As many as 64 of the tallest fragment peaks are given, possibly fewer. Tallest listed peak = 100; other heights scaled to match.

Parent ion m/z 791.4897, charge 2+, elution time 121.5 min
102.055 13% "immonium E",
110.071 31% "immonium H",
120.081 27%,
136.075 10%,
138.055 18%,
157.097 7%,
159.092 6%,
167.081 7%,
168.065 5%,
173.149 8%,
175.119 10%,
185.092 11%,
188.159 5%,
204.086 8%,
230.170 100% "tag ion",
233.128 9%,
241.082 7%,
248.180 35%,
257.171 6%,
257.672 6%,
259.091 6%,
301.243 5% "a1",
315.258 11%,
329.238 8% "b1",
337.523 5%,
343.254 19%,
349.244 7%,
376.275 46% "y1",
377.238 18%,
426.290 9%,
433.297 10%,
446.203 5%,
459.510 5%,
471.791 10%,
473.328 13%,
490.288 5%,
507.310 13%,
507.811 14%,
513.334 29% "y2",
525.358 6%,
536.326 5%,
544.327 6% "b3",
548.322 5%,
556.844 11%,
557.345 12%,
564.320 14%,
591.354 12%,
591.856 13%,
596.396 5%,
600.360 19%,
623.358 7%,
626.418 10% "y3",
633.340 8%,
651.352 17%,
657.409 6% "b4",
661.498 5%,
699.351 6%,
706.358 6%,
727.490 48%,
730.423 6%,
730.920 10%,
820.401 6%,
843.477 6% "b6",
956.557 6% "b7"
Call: (+229.16)-VTNIEGLLHK(+229.16)
Estimated confidence: 99%
Other possibilities: none
Modified residues: a TMT 6/10/11-plex tag on the N-terminus and a TMT 6/10/11-plex tag on K10 | Elemental formula: C66[13C]8H126N16[15N]2O19 | Intensity explained: 32% | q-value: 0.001 | Protein match: Copper-transporting ATPase 1 (Atp7a, Q64430) | Residues: 1114-1123

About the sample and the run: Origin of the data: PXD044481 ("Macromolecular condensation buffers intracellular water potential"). The analysed material came from Mus musculus. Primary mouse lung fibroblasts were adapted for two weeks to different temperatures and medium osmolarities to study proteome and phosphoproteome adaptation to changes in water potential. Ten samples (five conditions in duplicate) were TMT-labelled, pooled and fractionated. The sample: material: primary lung fibroblasts; tmt channels: control, hypoosmotic, hyperosmotic, low temperature, high temperature (duplicates) mixed in one run. Protease: trypsin. Acquisition: HCD on Q Exactive.